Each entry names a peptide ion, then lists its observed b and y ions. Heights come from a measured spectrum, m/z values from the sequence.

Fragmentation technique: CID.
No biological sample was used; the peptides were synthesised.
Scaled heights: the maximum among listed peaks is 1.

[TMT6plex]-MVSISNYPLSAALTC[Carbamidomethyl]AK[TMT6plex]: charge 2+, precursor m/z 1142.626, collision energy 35
mz[361.211]=0.100 [b1]
mz[376.276]=0.090 [y1]
mz[447.313]=0.050 [y2]
mz[460.279]=0.150 [b2]
mz[547.311]=0.210 [b3]
mz[607.344]=0.150 [y3]
mz[660.395]=0.180 [b4]
mz[708.391]=0.220 [y4]
mz[747.427]=0.140 [b5]
mz[821.475]=0.200 [y5]
mz[861.470]=0.390 [b6]
mz[892.512]=0.200 [y6]
mz[962.524]=0.010 [y16^2]
mz[963.549]=0.150 [y7]
mz[1024.533]=0.780 [b7]
mz[1050.582]=0.150 [y8]
mz[1121.586]=0.030 [b8]
mz[1163.666]=0.050 [y9]
mz[1234.670]=0.080 [b9]
mz[1260.718]=1.000 [y10]
mz[1321.702]=0.060 [b10]
mz[1392.740]=0.050 [b11]
mz[1423.782]=0.210 [y11]
mz[1463.777]=0.140 [b12]
mz[1537.825]=0.090 [y12]
mz[1576.861]=0.060 [b13]
mz[1624.857]=0.260 [y13]
mz[1677.908]=0.040 [b14]
mz[1737.941]=0.060 [y14]
mz[1824.973]=0.110 [y15]
mz[1837.939]=0.020 [b15]
mz[1908.976]=0.040 [b16]
mz[1924.041]=0.040 [y16]

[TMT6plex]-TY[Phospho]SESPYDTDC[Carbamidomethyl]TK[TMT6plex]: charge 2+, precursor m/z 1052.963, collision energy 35
mz[331.218]=0.020 [b1]
mz[376.276]=0.090 [y1]
mz[477.323]=0.050 [y2]
mz[574.248]=0.050 [b2]
mz[614.789]=0.010 [y8^2]
mz[637.354]=0.720 [y3]
mz[661.280]=0.040 [b3]
mz[752.381]=0.100 [y4]
mz[790.322]=0.320 [b4]
mz[853.429]=1.000 [y5]
mz[877.354]=0.140 [b5]
mz[968.456]=0.180 [y6]
mz[974.407]=0.110 [b6]
mz[1131.519]=0.060 [y7]
mz[1137.470]=0.120 [b7]
mz[1228.572]=0.500 [y8]
mz[1252.497]=0.780 [b8]
mz[1315.604]=0.320 [y9]
mz[1353.545]=0.030 [b9]
mz[1444.646]=0.040 [y10]
mz[1468.572]=0.420 [b10]
mz[1531.678]=0.070 [y11]
mz[1628.603]=0.010 [b11]
mz[1729.650]=0.010 [b12]
mz[1774.708]=0.030 [y12]

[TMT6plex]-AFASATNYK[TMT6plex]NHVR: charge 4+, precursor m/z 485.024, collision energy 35
mz[175.119]=0.125 [y1]
mz[274.187]=0.094 [y2]
mz[294.854]=0.094 [y5^3]
mz[301.207]=0.062 [b1]
mz[349.208]=0.125 [y6^3]
mz[387.223]=0.188 [y7^3]
mz[411.246]=0.094 [y3]
mz[420.905]=0.500 [y8^3]
mz[441.777]=0.562 [y5^2]
mz[444.584]=0.281 [y9^3]
mz[448.276]=0.312 [b2]
mz[473.595]=0.375 [y10^3]
mz[497.274]=0.062 [y11^3]
mz[519.313]=0.406 [b3]
mz[523.309]=0.531 [y6^2]
mz[525.289]=0.156 [y4]
mz[546.297]=0.125 [y12^3]
mz[555.303]=0.250 [b11^3]
mz[580.330]=0.688 [y7^2]
mz[588.326]=0.469 [b12^3]
mz[606.345]=0.250 [b4]
mz[630.854]=1.000 [y8^2]
mz[666.373]=0.312 [y9^2]
mz[677.382]=0.344 [b5]
mz[709.889]=0.219 [y10^2]
mz[778.430]=0.062 [b6]
mz[892.473]=0.031 [b7]

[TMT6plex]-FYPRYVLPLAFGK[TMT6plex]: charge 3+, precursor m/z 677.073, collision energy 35
mz[290.686]=0.020 [y3^2]
mz[376.276]=0.160 [y1]
mz[377.239]=0.160 [b1]
mz[397.232]=0.160 [b4^2]
mz[431.273]=0.120 [y6^2]
mz[433.297]=0.590 [y2]
mz[478.763]=0.110 [b5^2]
mz[487.815]=0.020 [y7^2]
mz[528.297]=0.220 [b6^2]
mz[537.350]=0.010 [y8^2]
mz[540.302]=0.190 [b2]
mz[580.366]=0.800 [y3]
mz[584.839]=0.360 [b7^2]
mz[618.881]=0.020 [y9^2]
mz[633.366]=0.540 [b8^2]
mz[637.355]=0.030 [b3]
mz[651.403]=0.710 [y4]
mz[689.908]=0.370 [b9^2]
mz[696.932]=0.010 [y10^2]
mz[725.426]=1.000 [b10^2]
mz[745.458]=0.310 [y11^2]
mz[764.487]=0.210 [y5]
mz[793.456]=0.020 [b4]
mz[798.961]=0.360 [b11^2]
mz[826.990]=0.210 [y12^2]
mz[827.471]=0.270 [b12^2]
mz[861.540]=0.770 [y6]
mz[956.519]=0.020 [b5]
mz[974.624]=0.100 [y7]
mz[1055.588]=0.080 [b6]
mz[1073.692]=0.060 [y8]
mz[1168.672]=0.230 [b7]
mz[1236.755]=0.050 [y9]
mz[1378.808]=0.030 [b9]
mz[1449.846]=0.050 [b10]
mz[1596.914]=0.010 [b11]

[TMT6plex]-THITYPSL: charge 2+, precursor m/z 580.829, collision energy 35
mz[219.134]=0.050 [y2]
mz[316.187]=0.740 [y3]
mz[341.708]=0.010 [b4^2]
mz[423.240]=0.060 [b5^2]
mz[468.277]=0.100 [b2]
mz[471.766]=0.150 [b6^2]
mz[479.250]=0.170 [y4]
mz[515.282]=0.230 [b7^2]
mz[682.409]=0.210 [b4]
mz[693.382]=0.010 [y6]
mz[845.472]=1.000 [b5]

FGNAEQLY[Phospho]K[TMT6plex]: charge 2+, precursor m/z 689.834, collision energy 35
mz[319.140]=0.120 [b3]
mz[376.276]=0.960 [y1]
mz[390.177]=0.120 [b4]
mz[430.728]=0.090 [y4^2]
mz[495.249]=0.030 [y5^2]
mz[519.220]=0.250 [b5]
mz[530.768]=0.110 [y6^2]
mz[587.789]=0.200 [y7^2]
mz[616.300]=0.250 [y8^2]
mz[619.305]=1.000 [y2]
mz[647.278]=0.400 [b6]
mz[732.389]=0.820 [y3]
mz[760.362]=0.170 [b7]
mz[860.448]=0.060 [y4]
mz[989.491]=0.200 [y5]
mz[1003.392]=0.300 [b8]
mz[1060.528]=0.140 [y6]
mz[1174.571]=0.020 [y7]
mz[1231.592]=0.020 [y8]

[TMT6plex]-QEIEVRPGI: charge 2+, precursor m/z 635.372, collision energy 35
mz[286.176]=0.130 [y3]
mz[358.229]=0.120 [b1]
mz[442.277]=0.040 [y4]
mz[487.271]=0.280 [b2]
mz[492.787]=0.740 [b6^2]
mz[541.346]=0.930 [y5]
mz[569.825]=0.060 [b8^2]
mz[600.355]=0.160 [b3]
mz[670.388]=0.080 [y6]
mz[729.398]=1.000 [b4]
mz[783.472]=0.210 [y7]
mz[828.466]=0.140 [b5]
mz[912.515]=0.150 [y8]
mz[984.568]=0.030 [b6]

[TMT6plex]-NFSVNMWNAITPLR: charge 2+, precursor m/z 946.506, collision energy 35
mz[344.213]=0.300 [b1]
mz[385.256]=0.240 [y3]
mz[392.737]=0.010 [y7^2]
mz[486.303]=0.230 [y4]
mz[491.282]=0.340 [b2]
mz[551.297]=0.030 [y9^2]
mz[578.314]=0.560 [b3]
mz[599.388]=0.100 [y5]
mz[657.853]=0.020 [y11^2]
mz[670.425]=0.190 [y6]
mz[677.382]=0.320 [b4]
mz[701.369]=0.020 [y12^2]
mz[774.903]=0.050 [y13^2]
mz[784.468]=0.370 [y7]
mz[791.425]=0.660 [b5]
mz[922.465]=0.630 [b6]
mz[970.547]=0.480 [y8]
mz[1101.587]=0.400 [y9]
mz[1108.545]=0.270 [b7]
mz[1215.630]=0.900 [y10]
mz[1222.588]=0.290 [b8]
mz[1293.625]=0.440 [b9]
mz[1314.699]=0.330 [y11]
mz[1401.731]=1.000 [y12]
mz[1406.709]=0.390 [b10]
mz[1507.756]=0.300 [b11]
mz[1548.799]=0.380 [y13]
mz[1717.893]=0.110 [b13]

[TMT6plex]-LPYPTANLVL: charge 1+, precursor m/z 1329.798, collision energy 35
mz[440.307]=0.010 [b2]
mz[603.370]=0.240 [b3]
mz[727.435]=0.140 [y7]
mz[801.471]=0.100 [b5]
mz[872.508]=0.150 [b6]
mz[890.498]=0.020 [y8]
mz[986.551]=0.300 [b7]
mz[987.551]=0.630 [y9]
mz[1099.635]=0.620 [b8]
mz[1198.703]=1.000 [b9]

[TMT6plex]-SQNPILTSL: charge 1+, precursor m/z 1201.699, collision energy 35
mz[445.261]=0.090 [b2]
mz[559.304]=0.440 [b3]
mz[643.403]=0.030 [y6]
mz[656.357]=0.190 [b4]
mz[769.441]=0.700 [b5]
mz[882.525]=1.000 [b6]
mz[983.572]=0.820 [b7]
mz[1070.604]=0.300 [b8]

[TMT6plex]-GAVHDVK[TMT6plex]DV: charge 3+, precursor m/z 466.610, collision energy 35
mz[297.682]=0.294 [b4^2]
mz[355.195]=1.000 [b5^2]
mz[358.229]=0.059 [b2]
mz[404.729]=0.216 [b6^2]
mz[583.358]=0.020 [b7^2]
mz[590.371]=0.353 [y3]
mz[594.356]=0.059 [b4]
mz[689.440]=0.157 [y4]
mz[804.466]=0.196 [y5]